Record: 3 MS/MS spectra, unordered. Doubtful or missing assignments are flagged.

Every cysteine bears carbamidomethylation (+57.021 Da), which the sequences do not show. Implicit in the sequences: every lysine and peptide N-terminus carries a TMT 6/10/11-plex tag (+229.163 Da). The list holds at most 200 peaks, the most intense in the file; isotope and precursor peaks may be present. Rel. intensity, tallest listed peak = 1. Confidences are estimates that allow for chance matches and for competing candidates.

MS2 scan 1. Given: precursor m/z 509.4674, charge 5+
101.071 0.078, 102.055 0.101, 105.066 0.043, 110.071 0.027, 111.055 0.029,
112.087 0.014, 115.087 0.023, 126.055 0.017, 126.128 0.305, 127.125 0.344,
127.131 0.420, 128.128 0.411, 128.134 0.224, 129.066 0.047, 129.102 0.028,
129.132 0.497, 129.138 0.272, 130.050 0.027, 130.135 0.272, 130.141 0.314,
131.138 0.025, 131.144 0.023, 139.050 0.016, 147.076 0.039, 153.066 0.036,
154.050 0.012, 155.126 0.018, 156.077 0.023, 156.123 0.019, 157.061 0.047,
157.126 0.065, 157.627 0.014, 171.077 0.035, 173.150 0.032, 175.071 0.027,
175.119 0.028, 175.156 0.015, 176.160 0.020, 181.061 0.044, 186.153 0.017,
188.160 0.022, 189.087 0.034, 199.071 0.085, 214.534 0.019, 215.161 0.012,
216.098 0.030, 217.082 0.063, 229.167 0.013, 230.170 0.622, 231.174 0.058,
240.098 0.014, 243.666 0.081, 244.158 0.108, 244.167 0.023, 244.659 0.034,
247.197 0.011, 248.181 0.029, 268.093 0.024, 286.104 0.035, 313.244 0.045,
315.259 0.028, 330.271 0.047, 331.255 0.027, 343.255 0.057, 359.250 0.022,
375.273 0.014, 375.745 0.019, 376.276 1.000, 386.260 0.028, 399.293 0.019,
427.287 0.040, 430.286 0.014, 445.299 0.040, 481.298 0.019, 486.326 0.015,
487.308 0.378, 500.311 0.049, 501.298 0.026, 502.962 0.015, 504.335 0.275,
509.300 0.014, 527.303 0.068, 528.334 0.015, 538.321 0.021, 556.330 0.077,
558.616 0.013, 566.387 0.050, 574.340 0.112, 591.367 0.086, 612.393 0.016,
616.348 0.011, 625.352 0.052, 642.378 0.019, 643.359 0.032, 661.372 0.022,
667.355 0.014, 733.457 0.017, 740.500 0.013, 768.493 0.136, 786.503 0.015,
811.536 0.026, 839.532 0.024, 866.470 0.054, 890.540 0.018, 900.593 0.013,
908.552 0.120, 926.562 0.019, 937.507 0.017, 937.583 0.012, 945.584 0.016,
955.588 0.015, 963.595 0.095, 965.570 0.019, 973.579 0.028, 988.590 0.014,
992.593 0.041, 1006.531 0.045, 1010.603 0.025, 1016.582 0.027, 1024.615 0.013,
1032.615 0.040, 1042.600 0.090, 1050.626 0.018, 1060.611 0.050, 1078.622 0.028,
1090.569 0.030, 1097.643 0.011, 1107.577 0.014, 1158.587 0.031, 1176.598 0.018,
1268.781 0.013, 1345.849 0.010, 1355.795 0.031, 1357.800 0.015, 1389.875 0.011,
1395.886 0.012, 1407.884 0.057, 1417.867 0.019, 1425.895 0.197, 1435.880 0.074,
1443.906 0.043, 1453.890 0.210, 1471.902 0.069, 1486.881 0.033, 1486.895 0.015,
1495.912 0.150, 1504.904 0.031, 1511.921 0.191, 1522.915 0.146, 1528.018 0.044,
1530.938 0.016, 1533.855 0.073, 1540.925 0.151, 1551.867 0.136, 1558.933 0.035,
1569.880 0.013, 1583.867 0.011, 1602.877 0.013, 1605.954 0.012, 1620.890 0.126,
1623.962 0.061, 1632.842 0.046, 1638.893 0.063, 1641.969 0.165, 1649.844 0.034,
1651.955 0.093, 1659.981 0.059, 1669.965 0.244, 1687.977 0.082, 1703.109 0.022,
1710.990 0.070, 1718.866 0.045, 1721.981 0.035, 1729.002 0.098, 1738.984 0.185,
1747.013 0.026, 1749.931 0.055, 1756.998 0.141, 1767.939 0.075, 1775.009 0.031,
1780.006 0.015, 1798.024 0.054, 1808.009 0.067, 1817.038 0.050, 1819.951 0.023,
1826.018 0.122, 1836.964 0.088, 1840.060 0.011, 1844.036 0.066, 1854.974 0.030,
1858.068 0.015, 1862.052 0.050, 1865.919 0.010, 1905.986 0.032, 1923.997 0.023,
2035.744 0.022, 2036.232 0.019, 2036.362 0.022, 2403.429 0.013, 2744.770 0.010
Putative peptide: LS(ph)SLRAS(ph)TSKSESSQK (confidence 30%); else LSS(ph)LRAS(ph)TSKSESSQK (confidence 20%); else LS(ph)SLRASTSKS(ph)ESSQK (confidence 10%); else LS(ph)SLRASTSKSES(ph)SQK (confidence 10%); else none of these (confidence 30%)
Too few site-determining ions to place the modification firmly.
Fragment ions, assuming the first:
ion	m/z
Q immonium	101.071
E immonium	102.055
R-NH3 immonium	112.087
tag reporter	126.128
tag reporter	127.125
tag reporter	127.131
tag reporter	128.128
tag reporter	128.134
tag reporter	129.132
tag reporter	129.138
tag reporter	130.135
tag reporter	130.141
tag reporter	131.138
tag reporter	131.144
intact tag	230.170
intact tag+i	231.174
y2-NH3(2+)	244.158
y2-NH3(2+)+i	244.659
a1	315.259
b1	343.255
y1-NH3	359.250
y1	376.276
y2-H2O	486.326
y2-NH3	487.308
y2	504.335
y3-NH3	574.340
y3	591.367
b4-H3PO4	612.393
y4-NH3	661.372
b5-H3PO4	768.493
b6-H3PO4	839.532
b5	866.470
b6	937.507
b7-H3PO4	1006.531
b8-H3PO4	1107.577
b10-H3PO4	1551.867
b11-H3PO4	1638.893
b10	1649.844
b11-H2O	1718.866
b12-H3PO4	1767.939
b13-H3PO4	1854.974
b12	1865.919

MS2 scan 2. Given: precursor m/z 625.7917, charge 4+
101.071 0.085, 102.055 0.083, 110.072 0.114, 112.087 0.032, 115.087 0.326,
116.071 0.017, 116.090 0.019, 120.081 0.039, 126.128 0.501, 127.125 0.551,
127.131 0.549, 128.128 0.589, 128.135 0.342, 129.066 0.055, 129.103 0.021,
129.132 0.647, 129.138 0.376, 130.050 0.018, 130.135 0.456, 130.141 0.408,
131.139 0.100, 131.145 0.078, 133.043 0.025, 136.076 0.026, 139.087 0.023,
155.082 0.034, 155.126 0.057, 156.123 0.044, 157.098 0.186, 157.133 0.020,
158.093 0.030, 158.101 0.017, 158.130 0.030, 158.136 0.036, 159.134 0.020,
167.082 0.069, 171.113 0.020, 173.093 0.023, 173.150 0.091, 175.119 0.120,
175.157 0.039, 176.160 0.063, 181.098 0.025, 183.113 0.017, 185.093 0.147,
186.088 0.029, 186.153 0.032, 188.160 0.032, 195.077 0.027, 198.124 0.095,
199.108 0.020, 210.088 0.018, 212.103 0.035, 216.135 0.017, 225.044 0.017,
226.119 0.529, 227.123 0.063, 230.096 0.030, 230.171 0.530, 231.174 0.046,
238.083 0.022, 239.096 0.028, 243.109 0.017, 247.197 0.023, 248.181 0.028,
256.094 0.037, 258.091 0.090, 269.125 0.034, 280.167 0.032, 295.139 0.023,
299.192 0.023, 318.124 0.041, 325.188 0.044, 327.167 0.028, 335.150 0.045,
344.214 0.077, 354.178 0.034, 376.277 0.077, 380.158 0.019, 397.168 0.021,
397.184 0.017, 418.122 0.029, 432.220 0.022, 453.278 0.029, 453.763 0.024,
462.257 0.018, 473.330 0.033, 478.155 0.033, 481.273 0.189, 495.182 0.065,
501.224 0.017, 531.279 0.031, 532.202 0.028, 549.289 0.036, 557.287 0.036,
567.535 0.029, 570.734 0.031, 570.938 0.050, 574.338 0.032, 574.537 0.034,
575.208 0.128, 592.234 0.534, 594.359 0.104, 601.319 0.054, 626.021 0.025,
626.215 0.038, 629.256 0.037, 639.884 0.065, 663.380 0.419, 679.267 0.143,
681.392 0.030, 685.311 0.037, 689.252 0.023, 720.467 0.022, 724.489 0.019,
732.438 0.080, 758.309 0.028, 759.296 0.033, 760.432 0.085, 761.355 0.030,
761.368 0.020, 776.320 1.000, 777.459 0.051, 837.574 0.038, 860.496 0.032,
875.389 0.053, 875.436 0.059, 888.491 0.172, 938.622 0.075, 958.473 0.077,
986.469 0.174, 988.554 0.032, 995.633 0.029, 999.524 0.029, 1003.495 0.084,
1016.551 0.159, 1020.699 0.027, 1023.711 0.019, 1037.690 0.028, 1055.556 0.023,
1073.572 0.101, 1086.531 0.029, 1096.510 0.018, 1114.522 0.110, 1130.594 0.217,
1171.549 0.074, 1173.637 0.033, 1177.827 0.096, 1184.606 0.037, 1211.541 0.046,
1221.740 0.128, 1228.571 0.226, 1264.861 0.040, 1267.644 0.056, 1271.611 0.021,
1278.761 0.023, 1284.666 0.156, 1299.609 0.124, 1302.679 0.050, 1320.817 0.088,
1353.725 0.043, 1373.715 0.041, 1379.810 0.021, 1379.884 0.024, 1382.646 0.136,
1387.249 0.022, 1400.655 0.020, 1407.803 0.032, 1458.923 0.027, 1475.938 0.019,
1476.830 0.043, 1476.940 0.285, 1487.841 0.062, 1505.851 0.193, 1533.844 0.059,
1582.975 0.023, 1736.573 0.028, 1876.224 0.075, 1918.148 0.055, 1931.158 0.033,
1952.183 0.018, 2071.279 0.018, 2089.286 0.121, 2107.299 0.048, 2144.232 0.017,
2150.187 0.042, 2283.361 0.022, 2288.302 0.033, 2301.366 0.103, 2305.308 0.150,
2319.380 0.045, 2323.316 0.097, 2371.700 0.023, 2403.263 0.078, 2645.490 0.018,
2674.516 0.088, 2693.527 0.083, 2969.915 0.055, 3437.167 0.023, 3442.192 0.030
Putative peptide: NHLS(ph)PQQGGATPQVPSPCCR (confidence 99%)
Modified residues: phosphorylation on S4
Calculated mass: 2499.1351 Da
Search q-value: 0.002
Stretches of unproven order: P5-Q6, P12-Q13
Fragment ions:
ion	m/z
Q immonium	101.071
H immonium	110.072
R-NH3 immonium	112.087
tag reporter	126.128
tag reporter	127.125
tag reporter	127.131
tag reporter	128.128
tag reporter	128.135
int GA	129.066
tag reporter	129.132
tag reporter	129.138
tag reporter	130.135
tag reporter	130.141
tag reporter	131.139
tag reporter	131.145
C(cam) immonium	133.043
int AT-H2O	155.082
int PS-CO	157.098
y1-NH3	158.093
int PS-CO+i	158.101
int PS-H2O	167.082
int TP-CO	171.113
int AT	173.093
y1	175.119
int TP-H2O	181.098
int PS	185.093
int QG	186.088
int PQ-CO	198.124
int TP	199.108
int PQ	226.119
int PQ+i	227.123
int PC-CO	230.096
intact tag	230.171
intact tag+i	231.174
int QGG	243.109
int PC	258.091
y2-NH3	318.124
int PQV	325.188
int TPQ	327.167
y2	335.150
b1	344.214
int PQQ	354.178
int PCC	418.122
a2	453.278
y3-NH3	478.155
b2	481.273
y3	495.182
y4-NH3	575.208
y4	592.234
b3	594.359
b10-H3PO4(2+)	601.319
b4-H3PO4	663.380
y5	679.267
y13-NH3(2+)	685.311
y6-H2O	758.309
y6-NH3	759.296
b5-H3PO4	760.432
b4	761.355
y6	776.320
y7	875.389
b6-H3PO4	888.491
a6	958.473
b6	986.469
b17(2+)	1003.495
b7-H3PO4	1016.551
b8-H3PO4	1073.572
a7	1086.531
b7-H2O	1096.510
b7	1114.522
b9-H3PO4	1130.594
b8	1171.549
b9-NH3	1211.541
b9	1228.571
a10	1271.611
b10	1299.609
b11-H3PO4	1302.679
b11-H2O	1382.646
b11	1400.655

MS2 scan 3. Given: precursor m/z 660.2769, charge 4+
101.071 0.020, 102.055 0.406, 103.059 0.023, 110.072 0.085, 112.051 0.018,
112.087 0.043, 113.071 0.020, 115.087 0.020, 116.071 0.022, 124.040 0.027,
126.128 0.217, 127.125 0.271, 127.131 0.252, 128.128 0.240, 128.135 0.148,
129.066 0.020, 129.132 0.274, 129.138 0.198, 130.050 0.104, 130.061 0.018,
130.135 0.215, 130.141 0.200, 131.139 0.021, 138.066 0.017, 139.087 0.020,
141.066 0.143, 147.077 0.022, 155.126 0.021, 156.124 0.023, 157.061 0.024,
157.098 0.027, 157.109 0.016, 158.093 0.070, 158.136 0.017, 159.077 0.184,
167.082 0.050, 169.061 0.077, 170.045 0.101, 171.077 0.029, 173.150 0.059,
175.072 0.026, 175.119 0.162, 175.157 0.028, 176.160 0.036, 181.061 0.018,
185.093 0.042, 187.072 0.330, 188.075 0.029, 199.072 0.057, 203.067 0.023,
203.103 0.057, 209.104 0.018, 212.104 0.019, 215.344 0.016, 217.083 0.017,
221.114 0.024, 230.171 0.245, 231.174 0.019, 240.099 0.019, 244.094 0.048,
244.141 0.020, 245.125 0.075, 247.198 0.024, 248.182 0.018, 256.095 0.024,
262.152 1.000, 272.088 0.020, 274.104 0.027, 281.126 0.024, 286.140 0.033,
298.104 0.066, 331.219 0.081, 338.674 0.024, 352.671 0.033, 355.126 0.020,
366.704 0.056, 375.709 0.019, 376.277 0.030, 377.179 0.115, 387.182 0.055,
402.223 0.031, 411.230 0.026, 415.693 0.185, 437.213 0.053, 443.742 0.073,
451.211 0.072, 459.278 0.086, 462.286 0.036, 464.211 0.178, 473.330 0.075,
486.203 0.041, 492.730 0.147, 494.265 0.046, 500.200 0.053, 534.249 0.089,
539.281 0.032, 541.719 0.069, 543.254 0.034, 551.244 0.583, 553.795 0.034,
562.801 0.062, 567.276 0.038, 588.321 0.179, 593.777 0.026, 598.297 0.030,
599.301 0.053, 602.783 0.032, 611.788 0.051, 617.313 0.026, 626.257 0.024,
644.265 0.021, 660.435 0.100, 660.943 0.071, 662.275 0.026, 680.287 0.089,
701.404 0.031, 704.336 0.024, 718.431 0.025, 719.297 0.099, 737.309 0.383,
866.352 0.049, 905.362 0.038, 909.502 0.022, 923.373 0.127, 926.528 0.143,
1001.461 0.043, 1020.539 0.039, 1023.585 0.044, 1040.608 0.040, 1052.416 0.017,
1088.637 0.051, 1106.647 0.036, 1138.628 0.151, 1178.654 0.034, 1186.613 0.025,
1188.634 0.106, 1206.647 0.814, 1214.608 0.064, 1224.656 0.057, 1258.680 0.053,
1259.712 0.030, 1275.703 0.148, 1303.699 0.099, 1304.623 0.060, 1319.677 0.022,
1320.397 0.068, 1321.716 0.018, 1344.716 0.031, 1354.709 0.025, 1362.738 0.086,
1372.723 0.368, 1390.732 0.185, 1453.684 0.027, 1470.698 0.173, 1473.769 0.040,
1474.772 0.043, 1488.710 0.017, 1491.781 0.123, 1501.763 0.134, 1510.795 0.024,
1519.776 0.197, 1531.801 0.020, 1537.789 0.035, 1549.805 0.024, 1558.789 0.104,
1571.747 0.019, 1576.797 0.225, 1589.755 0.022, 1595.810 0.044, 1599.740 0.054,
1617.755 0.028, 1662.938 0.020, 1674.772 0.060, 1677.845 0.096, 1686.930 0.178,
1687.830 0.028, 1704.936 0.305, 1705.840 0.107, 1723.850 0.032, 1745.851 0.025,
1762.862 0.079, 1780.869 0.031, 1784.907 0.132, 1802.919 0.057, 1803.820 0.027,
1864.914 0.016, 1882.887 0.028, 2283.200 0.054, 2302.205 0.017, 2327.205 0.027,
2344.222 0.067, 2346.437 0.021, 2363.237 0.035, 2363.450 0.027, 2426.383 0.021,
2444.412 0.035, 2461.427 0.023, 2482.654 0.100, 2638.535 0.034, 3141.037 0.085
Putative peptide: TQEIS(ph)RPNS(ph)PSEGEGESSDSR (confidence 40%); else TQEIS(ph)RPNSPS(ph)EGEGESSDSR (confidence 35%); else TQEISRPNS(ph)PS(ph)EGEGESSDSR (confidence 25%)
Too few site-determining ions to place the modification firmly.
Fragment ions, assuming the first:
ion	m/z
Q immonium	101.071
E immonium	102.055
E immonium+i	103.059
R-NH3 immonium	112.087
tag reporter	126.128
tag reporter	127.125
tag reporter	127.131
tag reporter	128.128
tag reporter	128.135
tag reporter	129.132
tag reporter	129.138
tag reporter	130.135
tag reporter	130.141
tag reporter	131.139
y1-H2O	157.109
y1-NH3	158.093
y1	175.119
intact tag	230.171
intact tag+i	231.174
int GEG	244.094
y2-H2O	244.141
y2-NH3	245.125
int SEG-H2O	256.095
y2	262.152
int SEG	274.104
b1	331.219
y3	377.179
b2	459.278
y4	464.211
int PSEGE	500.200
int IS(ph)RP	534.249
y5	551.244
b3	588.321
y6-H2O	662.275
y6	680.287
b4	701.404
y7-H2O	719.297
y7	737.309
y8	866.352
y9-H2O	905.362
y9	923.373
b6-H3PO4	926.528
b7-H3PO4	1023.585
y10	1052.416
b9-H3PO4	1304.623
b11-H3PO4	1488.710
b12-H3PO4	1617.755
b13-H3PO4	1674.772
b14-H3PO4	1803.820

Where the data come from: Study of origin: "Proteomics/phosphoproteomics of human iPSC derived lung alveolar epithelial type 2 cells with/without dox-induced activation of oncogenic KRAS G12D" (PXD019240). The material is from Homo sapiens. Proteins were cut into peptides with trypsin. Note that the instrument was Q Exactive HF-X. Where isotope peaks gave a fragment's charge, it was converted to its singly charged m/z.